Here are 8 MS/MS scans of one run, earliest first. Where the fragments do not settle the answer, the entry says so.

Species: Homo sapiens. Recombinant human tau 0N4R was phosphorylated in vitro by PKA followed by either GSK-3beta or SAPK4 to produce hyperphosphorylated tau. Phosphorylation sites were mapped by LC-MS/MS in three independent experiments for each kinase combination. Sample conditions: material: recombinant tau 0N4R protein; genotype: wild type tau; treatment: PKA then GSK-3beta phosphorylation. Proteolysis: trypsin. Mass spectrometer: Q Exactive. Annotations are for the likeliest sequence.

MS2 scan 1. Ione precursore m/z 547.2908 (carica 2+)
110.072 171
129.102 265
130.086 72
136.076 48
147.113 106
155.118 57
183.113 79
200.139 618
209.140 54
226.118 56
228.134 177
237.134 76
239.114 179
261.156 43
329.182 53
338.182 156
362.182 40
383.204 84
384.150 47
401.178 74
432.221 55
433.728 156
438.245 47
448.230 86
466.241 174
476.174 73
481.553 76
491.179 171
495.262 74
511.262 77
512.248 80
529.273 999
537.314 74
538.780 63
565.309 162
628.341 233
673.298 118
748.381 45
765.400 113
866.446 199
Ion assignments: y1 +K = 147.113; y2 +N = 261.156; y5 +GGG = 432.221; y6 +P = 529.273; y7 +V = 628.341; y8 +H = 765.400; y8(2+) = 383.204; y9 +T = 866.446; y9(2+) = 433.728; b2 +NI = 228.134; b3 +T = 329.182; b4 +H = 466.241; b5 +V = 565.309; y1-18 = 129.102; y1-17 = 130.086; y6-17 = 512.248; b4-18 = 448.230; a2 = 200.139; a4 = 438.245; a5 = 537.314; precursor-17(2+) = 538.780; int HV-28 = 209.140; int HV = 237.134; int TH = 239.114; int THV = 338.182; Imm-H = 110.072
Assignment: NITHVPGGGNK, very high
Modified residues: none
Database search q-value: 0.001
From protein: Microtubule-associated protein tau (MAPT, P10636)
Peptide ends: one end was not made by the enzyme

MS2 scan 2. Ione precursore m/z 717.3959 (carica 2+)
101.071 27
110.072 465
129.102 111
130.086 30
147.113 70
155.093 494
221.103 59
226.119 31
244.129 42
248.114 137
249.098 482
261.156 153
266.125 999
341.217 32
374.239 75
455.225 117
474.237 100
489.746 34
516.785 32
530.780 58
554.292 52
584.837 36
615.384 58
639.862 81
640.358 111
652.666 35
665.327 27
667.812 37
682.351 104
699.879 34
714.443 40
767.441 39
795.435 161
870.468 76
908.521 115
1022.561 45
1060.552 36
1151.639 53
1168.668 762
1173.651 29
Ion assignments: y1 +K = 147.113; y2 +N = 261.156; y3 +I = 374.239; y5 +QI = 615.384; y11 = 1168.668; y11(2+) = 584.837; b2 +HQ = 266.125; b9(2+) = 474.237; b10 +I = 1060.552; b10(2+) = 530.780; y1-18 = 129.102; y1-17 = 130.086; y2-17 = 244.129; y11-17 = 1151.639; y12-17(2+) = 640.358; b2-18 = 248.114; b2-17 = 249.098; int QP = 226.119; int VQI = 341.217; int PGGGK[Carboxymethyl] = 455.225; int PGGGK[Carboxymethyl]V = 554.292; Imm-Q = 101.071; Imm-H = 110.072
Assignment: HQPGGGK[Carboxymethyl]VQIINK, moderate

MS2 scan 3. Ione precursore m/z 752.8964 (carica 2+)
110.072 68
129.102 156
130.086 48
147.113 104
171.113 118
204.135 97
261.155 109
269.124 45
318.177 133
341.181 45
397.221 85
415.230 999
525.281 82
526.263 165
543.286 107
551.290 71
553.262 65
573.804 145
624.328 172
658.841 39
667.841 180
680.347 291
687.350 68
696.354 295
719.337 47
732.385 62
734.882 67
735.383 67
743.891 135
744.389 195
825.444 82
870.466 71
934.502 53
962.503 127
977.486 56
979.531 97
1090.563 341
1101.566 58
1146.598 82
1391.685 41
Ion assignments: y1 +K = 147.113; y2 +G = 204.135; y3 +G = 261.155; y4 +G = 318.177; y5 +P = 415.230; y6 +Q = 543.286; y7 +H = 680.347; y11 = 1146.598; y11(2+) = 573.804; y12(2+) +T = 624.328; y13(2+) +S = 667.841; y14(2+) +G = 696.354; b2 +IG = 171.113; b8 = 825.444; b9 +H = 962.503; b10 +Q = 1090.563; y1-18 = 129.102; y1-17 = 130.086; y6-17 = 526.263; y13-18(2+) = 658.841; y14-18(2+) = 687.350; b4-18 = 341.181; precursor-18(2+) = 743.891; precursor-17(2+) = 744.389; int PGGG = 269.124; Imm-H = 110.072
Assignment: IGSTE[Dehydrated]NLKHQPGGGK, high
Modified residues: dehydration on E5
From protein: Microtubule-associated protein tau (MAPT, P10636)

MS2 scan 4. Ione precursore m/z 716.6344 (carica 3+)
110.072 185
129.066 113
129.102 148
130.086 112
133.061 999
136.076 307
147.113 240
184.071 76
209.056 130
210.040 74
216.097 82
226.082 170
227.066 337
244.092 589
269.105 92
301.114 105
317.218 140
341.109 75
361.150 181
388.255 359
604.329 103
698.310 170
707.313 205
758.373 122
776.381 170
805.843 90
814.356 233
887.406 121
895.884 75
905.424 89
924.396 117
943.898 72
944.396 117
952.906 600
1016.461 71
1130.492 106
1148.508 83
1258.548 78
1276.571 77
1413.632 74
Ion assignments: no assignments
Assignment: no confident match

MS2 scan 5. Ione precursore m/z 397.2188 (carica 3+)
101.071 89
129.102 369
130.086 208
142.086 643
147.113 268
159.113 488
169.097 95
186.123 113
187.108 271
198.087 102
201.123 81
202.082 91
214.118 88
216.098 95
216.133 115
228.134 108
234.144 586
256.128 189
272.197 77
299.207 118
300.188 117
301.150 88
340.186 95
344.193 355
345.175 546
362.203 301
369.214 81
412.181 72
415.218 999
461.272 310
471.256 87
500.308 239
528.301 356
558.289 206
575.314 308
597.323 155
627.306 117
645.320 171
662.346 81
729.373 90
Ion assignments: y1 +K = 147.113; y2 +S = 234.144; y3 +Q = 362.203; y4 +V = 461.272; y5 +N = 575.314; y6 +S = 662.346; b2 +K[Carboxymethyl]L = 300.188; b3 +D = 415.218; b4 +L = 528.301; b6 +SN = 729.373; y1-18 = 129.102; y1-17 = 130.086; y2-18 = 216.133; y3-18 = 344.193; y3-17 = 345.175; y5-17 = 558.289; y6-17 = 645.320; b2-17(2+) = 142.086; b5-18 = 597.323; a1 = 159.113; a2 = 272.197; a4 = 500.308; int NV-28 = 186.123; int QS-18 = 198.087; int LS = 201.123; int SN = 202.082; int NV = 214.118; int QS = 216.098; int VQ = 228.134; int SNV = 301.150; Imm-Q = 101.071
Assignment: K[Carboxymethyl]LDLSNVQSK, moderate

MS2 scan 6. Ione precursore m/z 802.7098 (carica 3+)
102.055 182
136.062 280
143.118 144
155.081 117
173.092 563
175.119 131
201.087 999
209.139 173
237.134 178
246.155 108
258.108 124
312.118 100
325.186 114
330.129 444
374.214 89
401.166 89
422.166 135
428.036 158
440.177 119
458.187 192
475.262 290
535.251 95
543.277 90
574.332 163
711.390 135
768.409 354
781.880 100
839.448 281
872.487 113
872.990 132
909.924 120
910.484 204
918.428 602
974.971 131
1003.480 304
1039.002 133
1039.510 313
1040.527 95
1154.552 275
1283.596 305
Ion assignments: y1 +R = 175.119; y2 +A = 246.155; y3 +Q = 374.214; y4 +T = 475.262; y5 +V = 574.332; y6 +H = 711.390; y7 +G = 768.409; y8 +A = 839.448; y9 +A = 910.484; y11 +DE = 1154.552; y12 +E = 1283.596; y15(2+) +PS[Dehydrated]L = 781.880; y18(2+) +GDT = 918.428; y19(2+) +I = 974.971; y20(2+) +G = 1003.480; y21(2+) +A = 1039.002; b2 +AE = 201.087; b3 +E = 330.129; b4 +A = 401.166; b5 +G = 458.187; b3-18 = 312.118; b5-18 = 440.177; a2 = 173.092; int HV-28 = 209.139; int HV = 237.134; int EAG = 258.108; Imm-E = 102.055; y21(2+) 13C = 1039.510
Assignment: AEEAGIGDTPS[Dehydrated]LEDEAAGHVTQAR, moderate

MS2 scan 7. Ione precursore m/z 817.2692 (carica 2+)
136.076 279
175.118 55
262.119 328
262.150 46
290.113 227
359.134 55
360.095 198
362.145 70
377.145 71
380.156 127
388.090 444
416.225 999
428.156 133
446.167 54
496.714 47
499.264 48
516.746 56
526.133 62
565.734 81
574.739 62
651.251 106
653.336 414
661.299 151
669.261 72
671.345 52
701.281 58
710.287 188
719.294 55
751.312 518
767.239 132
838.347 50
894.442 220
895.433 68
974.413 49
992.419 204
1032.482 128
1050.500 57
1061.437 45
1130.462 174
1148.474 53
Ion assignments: y1 +R = 175.118; y2 +S = 262.150; y4 +PG = 416.225; y7 +PGT[Phospho] = 751.312; y8 +S = 838.347; y10 +PG = 992.419; y10(2+) = 496.714; b3 +S[Phospho]GY = 388.090; y5-98 = 499.264; y7-98 = 653.336; y10-98 = 894.442; y10-18 = 974.413; y11-98 = 1061.437; y12-98 = 1148.474; y12-98(2+) = 574.739; b3-98 = 290.113; b4-98 = 377.145; a3 = 360.095; Imm-Y = 136.076
Assignment: S[Phospho]GYSS[Phospho]PGSPGT[Phospho]PGSR, high
Modified residues: phosphorylation on S1, phosphorylation on S5 and phosphorylation on T11
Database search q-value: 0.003
From protein: Microtubule-associated protein tau (MAPT, P10636)

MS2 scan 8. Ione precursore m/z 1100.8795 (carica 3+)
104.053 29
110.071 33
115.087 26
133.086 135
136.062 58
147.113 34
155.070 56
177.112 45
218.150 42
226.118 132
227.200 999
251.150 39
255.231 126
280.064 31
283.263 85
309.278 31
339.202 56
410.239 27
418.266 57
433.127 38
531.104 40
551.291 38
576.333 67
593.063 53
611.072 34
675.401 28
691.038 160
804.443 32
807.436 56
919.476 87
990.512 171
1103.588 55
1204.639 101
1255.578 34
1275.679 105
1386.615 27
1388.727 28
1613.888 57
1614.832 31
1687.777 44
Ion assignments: y1 +K = 147.113; y2 +A = 218.150; y4 +SL = 418.266; y6 +SA = 576.333; y7 +V = 675.401; y8 +E = 804.443; y9 +D = 919.476; y10 +A = 990.512; y11 +L = 1103.588; y12 +T = 1204.639; y13 +A = 1275.679; y16 +PQL = 1613.888; y16(2+) = 807.436; b2 +HL = 251.150; b5 +SNV = 551.291; b12 = 1255.578; b13 +M = 1386.615; b16 +VDS = 1687.777; int PQL = 339.202; int PQLA = 410.239; Imm-M = 104.053; Imm-H = 110.071
Assignment: HLSNVSSTGSID[Carbamidomethyl]MVDSPQLATLADEVSASLAK, low; alternatively HLSNVSSTGSIDM[Carbamidomethyl]VDSPQLATLADEVSASLAK, very low
Localization is not certain.